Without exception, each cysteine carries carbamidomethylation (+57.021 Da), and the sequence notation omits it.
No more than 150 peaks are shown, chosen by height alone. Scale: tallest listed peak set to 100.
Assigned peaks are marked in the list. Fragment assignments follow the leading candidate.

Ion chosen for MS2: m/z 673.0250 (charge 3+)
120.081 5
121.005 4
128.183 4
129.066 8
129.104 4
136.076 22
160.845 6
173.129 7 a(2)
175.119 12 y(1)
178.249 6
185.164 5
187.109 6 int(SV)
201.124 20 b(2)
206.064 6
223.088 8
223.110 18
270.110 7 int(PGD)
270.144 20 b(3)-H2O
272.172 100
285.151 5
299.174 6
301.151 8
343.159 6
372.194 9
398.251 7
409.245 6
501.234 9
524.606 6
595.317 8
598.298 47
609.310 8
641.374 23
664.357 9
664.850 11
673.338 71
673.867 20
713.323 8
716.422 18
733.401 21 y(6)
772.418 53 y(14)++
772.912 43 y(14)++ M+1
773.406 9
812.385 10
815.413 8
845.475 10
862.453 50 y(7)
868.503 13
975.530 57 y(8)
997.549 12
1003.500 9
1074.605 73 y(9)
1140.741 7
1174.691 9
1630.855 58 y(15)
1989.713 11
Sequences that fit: {"LSSVSPGDTVVIEGMKLER": "90%"}
Mods: none
Calculated mass: 2016.0561 Da
Protein match: Uncharacterized protein LOC113503382 (LOC113503382, A0A7E5WK78)
Protein positions: 52-70
Taxon: Trichoplusia ni

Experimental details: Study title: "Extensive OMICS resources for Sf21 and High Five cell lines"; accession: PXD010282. Organisms in this study: Spodoptera frugiperda and Trichoplusia ni. Conditions of this sample: strain: High Five; material: cells; extract: tryptic peptides, high pH reversed-phase prefractionated; method: MaxQuant Andromeda peak list, HCD FTMS. Proteolytic enzyme: trypsin. Multiply charged fragments may be listed at their singly charged m/z, since the data were charge-deconvoluted.